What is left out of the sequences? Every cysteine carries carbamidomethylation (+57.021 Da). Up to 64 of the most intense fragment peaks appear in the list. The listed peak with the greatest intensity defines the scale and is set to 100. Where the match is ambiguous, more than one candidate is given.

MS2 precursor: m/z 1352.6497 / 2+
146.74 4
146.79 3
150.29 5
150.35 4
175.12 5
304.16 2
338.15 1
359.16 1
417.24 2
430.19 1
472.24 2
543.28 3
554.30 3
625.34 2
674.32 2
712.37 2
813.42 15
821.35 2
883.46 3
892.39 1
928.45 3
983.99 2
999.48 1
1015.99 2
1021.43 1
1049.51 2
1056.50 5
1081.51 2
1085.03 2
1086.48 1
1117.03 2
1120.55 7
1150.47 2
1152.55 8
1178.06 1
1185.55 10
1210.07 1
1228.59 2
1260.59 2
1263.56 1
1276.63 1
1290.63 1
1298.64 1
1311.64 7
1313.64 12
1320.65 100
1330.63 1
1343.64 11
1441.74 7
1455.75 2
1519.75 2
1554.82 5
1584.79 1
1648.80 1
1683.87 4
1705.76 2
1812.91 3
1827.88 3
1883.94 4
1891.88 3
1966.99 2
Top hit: AITDAAMM[+15.9949]AEELKKEQDTSAHLER (0.98)
Elemental formula: C111H186N32O42S2
Calculated monoisotopic mass: 2703.2844 Da
Precursor mass error: +0.2 ppm
Intensity explained: 88%
Backbone bonds with an ion: 22 of 23
Precursor neutral mass: 2703.285 Da
Residues the ladder does not order: A1-I2
Fragment annotation:
146.74 4 ?
146.79 3 ?
150.29 5 ?
150.35 4 ?
175.12 5 y1
304.16 2 y2
338.15 1 ?
359.16 1 internal TDAA
417.24 2 y3
430.19 1 ?
472.24 2 b5
543.28 3 b6
554.30 3 y4
625.34 2 y5
674.32 2 b7
712.37 2 y6
813.42 15 y7
821.35 2 b8
883.46 3 ?
892.39 1 b9
928.45 3 y8
983.99 2 y17-CH4SO^2
999.48 1 ?
1015.99 2 y17^2
1021.43 1 b10
1049.51 2 y18-CH4SO^2
1056.50 5 y9
1081.51 2 y18^2
1085.03 2 y19-CH4SO^2
1086.48 1 b11-CH4SO
1117.03 2 y19^2
1120.55 7 y20-CH4SO^2
1150.47 2 b11
1152.55 8 y20^2
1178.06 1 y21-CH4SO^2
1185.55 10 y10
1210.07 1 y21^2
1228.59 2 y22-CH4SO^2
1260.59 2 y22^2
1263.56 1 b12
1276.63 1 ?
1290.63 1 ?
1298.64 1 ?
1311.64 7 ?
1313.64 12 y11
1320.65 100 prec-CH4SO^2
1330.63 1 ?
1343.64 11 prec-H2O^2
1441.74 7 y12
1455.75 2 b14-CH4SO
1519.75 2 b14
1554.82 5 y13
1584.79 1 b15-CH4SO
1648.80 1 b15
1683.87 4 y14
1705.76 2 ?
1812.91 3 y15
1827.88 3 b17-CH4SO
1883.94 4 y16
1891.88 3 b17
1966.99 2 y17-CH4SO

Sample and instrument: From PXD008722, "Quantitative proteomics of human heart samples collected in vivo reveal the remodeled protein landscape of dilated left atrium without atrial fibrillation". In terms of species, the sample is from Homo sapiens. The sample: material: right atrium biopsy; clinical group: mitral valve regurgitation; fraction: 11. Peptides were generated by digestion with trypsin. The mass spectrometer used was Q Exactive, with HCD as the fragmentation method.